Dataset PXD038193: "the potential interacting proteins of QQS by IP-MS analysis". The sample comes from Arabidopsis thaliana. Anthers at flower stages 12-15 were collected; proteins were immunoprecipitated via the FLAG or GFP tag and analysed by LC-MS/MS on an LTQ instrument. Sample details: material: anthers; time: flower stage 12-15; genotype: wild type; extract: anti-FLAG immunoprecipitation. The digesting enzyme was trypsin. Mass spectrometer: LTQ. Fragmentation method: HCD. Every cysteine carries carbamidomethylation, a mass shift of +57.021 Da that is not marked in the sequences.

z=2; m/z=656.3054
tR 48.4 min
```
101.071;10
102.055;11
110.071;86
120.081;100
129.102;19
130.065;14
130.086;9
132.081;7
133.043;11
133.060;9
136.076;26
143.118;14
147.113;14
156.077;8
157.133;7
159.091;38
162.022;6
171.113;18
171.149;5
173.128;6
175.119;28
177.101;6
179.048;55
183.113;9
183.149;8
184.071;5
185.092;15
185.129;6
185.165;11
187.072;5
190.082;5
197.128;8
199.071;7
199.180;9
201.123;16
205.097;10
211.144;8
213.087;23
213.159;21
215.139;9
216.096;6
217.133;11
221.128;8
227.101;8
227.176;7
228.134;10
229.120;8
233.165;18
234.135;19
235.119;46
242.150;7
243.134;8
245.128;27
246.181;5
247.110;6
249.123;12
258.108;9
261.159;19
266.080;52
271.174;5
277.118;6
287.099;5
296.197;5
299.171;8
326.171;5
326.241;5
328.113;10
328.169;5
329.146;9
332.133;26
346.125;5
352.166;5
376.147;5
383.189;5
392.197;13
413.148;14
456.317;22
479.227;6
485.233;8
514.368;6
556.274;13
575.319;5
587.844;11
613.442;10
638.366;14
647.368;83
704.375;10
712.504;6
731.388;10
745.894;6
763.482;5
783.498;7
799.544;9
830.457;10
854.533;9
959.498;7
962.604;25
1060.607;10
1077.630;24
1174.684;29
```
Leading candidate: AVAGEAGVPFFSC
Confidence: 0.90
Mods: only the fixed ones; Monoisotopic mass: 1310.5965 Da; Precursor neutral mass: 1310.596 Da; Residues the ladder does not order: A1-V2, E5-G7, V8-F10
Marked peaks:
m/z 179.048: y(1)
m/z 266.080: y(2)
m/z 413.148: y(3)
m/z 171.113: b(2)
m/z 242.150: b(3)
m/z 299.171: b(4)
m/z 556.274: b(7)
m/z 143.118: a(2)
m/z 271.174: a(4)
m/z 102.055: imm. E
m/z 120.081: imm. F
m/z 133.043: imm. C(cam)